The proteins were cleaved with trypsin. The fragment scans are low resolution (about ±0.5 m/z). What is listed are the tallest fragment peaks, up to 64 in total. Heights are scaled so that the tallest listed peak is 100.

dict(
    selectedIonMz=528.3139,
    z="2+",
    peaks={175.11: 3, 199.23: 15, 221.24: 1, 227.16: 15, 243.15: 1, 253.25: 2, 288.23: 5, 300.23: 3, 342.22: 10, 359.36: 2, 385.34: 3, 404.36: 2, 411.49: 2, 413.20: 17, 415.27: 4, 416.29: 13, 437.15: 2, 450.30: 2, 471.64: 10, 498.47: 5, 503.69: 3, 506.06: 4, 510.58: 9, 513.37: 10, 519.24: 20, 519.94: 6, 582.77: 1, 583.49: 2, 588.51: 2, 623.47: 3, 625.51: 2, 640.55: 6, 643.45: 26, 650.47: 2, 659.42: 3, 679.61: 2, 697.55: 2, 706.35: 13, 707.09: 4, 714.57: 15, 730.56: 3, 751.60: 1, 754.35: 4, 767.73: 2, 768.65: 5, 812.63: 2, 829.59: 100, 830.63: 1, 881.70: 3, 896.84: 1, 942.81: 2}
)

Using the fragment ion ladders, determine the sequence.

The neutral mass of the precursor (m/z 528.3139, 2+) is 1054.613 Da.

y ladder (C-terminus first), start = water + proton (19.018):
y1 175.11: +156.09 = R
y2 288.23: +113.12 = L/I
y 416.29: +128.06 = a gap, perhaps K/Q, or A + G
y 643.45: +227.16 = a gap, perhaps A + R, or K/Q + V, or L/I + N
y 714.57: +71.12 = A
y 829.59: +115.02 = D
Last y ion to MH+: 226.03 = a gap, perhaps E + P, or L/I + L/I

b ions in order from the N-terminus, measured from a proton (1.007):
b2 227.16: +226.15 = a gap, perhaps E + P, or L/I + L/I
b3 342.22: +115.06 = D
b4 413.20: +70.98 = A
b6 640.55: +227.35 = a gap, perhaps A + R, or K/Q + V, or L/I + N
b 768.65: +128.10 = a gap, perhaps K/Q, or A + G
b 881.70: +113.05 = L/I
Final b -> MH+ less water: 155.91 = R

Together the steps give [226.15 Da]DA[227.35 Da][128.10 Da]LR, with each open stretch written as its mass. I and L are not distinguished.

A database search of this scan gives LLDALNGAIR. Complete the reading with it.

Gap 226.15 -> LL (226.168)
Gap 227.35 -> LN (227.127)
Gap 128.10 -> GA (128.059)
Its calculated mass is 1054.613 Da, and the precursor gives 1054.613.

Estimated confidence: 99%
Fragment ions: 175.11: y(1); 199.23: a(2); 227.16: b(2); 288.23: y(2); 342.22: b(3); 385.34: a(4); 413.20: b(4); 415.27: y(8)++; 416.29: y(4); 471.64: y(9)++; 498.47: a(5); 513.37: y(5)-NH3; 519.24: precursor-H2O++; 623.47: b(6)-NH3; 640.55: b(6); 643.45: y(6); 714.57: y(7); 768.65: b(8); 812.63: y(8)-NH3; 829.59: y(8); 830.63: y(8) isotope; 881.70: b(9)